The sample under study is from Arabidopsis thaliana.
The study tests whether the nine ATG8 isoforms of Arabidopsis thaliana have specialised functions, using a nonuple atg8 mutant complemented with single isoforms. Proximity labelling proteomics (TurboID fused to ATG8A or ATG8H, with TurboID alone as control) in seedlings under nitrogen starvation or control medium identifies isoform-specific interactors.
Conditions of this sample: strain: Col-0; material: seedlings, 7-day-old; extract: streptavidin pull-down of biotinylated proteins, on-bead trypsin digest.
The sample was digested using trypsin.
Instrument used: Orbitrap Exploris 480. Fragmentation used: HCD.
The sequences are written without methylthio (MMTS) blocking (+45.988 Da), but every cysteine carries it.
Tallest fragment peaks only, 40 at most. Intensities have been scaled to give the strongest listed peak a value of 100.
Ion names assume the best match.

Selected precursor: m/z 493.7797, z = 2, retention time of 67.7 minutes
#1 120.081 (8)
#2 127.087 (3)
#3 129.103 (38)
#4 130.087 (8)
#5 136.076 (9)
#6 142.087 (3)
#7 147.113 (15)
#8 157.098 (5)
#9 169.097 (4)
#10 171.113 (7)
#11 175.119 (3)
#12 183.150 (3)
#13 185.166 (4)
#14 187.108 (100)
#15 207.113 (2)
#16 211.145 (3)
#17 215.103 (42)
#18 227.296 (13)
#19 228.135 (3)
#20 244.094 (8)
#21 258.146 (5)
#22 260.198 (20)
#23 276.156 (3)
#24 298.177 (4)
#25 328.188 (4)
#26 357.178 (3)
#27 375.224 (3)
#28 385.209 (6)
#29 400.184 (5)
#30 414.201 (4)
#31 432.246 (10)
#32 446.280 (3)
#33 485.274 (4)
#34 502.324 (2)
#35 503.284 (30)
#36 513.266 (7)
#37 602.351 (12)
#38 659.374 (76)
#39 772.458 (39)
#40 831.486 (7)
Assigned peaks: y1 147.113, y2 260.198, y3 375.224, y4 432.246, y5 503.284, y6 602.351, y7 659.374, y8 772.458, b2 215.103, b3 328.188, b4 385.209, y1-H2O 129.103, y1-NH3 130.087, a2 187.108, internal GV 157.098, internal IG 171.113, internal GVA 228.135, internal AGD 244.094, internal AGDL 357.178
Interpretation: DVIGVAGDLK
Certainty: 0.99
Monoisotopic mass: 985.5444 Da | Precursor mass error: +0.4 ppm | Share of listed intensity explained: 81% | Backbone bonds with an ion: 8 of 9 | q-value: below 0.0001 | Neutral mass: 985.545 Da | Order taken from the database: D1-V2